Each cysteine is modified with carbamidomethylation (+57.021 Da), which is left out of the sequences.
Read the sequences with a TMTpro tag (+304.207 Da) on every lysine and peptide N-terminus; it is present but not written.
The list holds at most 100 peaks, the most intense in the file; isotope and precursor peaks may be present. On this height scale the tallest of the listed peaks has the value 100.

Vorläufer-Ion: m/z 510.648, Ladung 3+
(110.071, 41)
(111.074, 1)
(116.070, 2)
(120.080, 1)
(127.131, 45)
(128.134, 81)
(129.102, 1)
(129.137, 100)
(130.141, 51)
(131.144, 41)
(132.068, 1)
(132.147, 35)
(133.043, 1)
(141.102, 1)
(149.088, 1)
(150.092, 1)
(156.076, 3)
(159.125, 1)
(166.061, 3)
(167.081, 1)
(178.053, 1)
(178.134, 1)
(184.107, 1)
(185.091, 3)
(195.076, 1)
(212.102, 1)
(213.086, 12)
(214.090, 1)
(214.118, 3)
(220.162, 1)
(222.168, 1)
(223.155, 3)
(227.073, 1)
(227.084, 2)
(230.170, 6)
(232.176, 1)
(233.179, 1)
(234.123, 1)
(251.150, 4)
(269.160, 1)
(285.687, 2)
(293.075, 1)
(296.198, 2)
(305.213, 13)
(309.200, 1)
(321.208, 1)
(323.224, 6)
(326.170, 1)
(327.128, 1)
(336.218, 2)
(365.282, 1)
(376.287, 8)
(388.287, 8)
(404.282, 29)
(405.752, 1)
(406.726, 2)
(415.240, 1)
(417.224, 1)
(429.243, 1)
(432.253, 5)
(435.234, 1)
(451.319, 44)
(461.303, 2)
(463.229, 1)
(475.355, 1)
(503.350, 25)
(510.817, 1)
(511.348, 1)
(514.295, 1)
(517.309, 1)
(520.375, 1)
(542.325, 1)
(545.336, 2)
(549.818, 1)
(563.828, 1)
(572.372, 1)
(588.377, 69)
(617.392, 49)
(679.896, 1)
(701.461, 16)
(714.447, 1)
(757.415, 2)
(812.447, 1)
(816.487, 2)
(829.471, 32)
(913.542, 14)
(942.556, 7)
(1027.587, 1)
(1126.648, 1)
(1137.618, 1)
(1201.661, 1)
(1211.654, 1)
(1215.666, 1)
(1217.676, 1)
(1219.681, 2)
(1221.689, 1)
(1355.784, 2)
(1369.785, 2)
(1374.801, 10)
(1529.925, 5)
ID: VVNPDLHK, probability 0.99
PTMs: only the fixed ones
Chemical formula: C57[13C]14H118N14[15N]4O18
Matched intensity: 88%
Measured neutral mass: 1528.922 Da
Stretches of unproven order: none
Peak annotations: 110.071 immonium H | 111.074 immonium H isotope | 127.131 tag reporter | 128.134 tag reporter | 129.137 tag reporter | 130.141 tag reporter | 131.144 tag reporter | 132.147 tag reporter | 184.107 int(NP-CO) | 185.091 int(PD-CO) | 212.102 int(NP) | 213.086 int(PD) | 214.090 int(PD) isotope | 214.118 int(VN) | 223.155 int(LH-CO) | 251.150 int(LH) | 305.213 intact tag | 326.170 int(PDL) | 327.128 int(NPD) | 376.287 a1 | 404.282 b1 | 451.319 y1 | 463.229 int(PDLH) | 475.355 a2 | 503.350 b2 | 514.295 y6++ | 563.828 y7++ | 588.377 y2 | 617.392 b3 | 701.461 y3 | 714.447 b4 | 812.447 b5-NH3 | 816.487 y4 | 829.471 b5 | 913.542 y5 | 942.556 b6 | 1027.587 y6 | 1126.648 y7 | 1529.925 precursor

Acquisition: Proteins were subjected to digestion with trypsin. Acquisition instrument: Orbitrap Exploris 480. Multiply charged fragments may be listed at their singly charged m/z, since the data were charge-deconvoluted.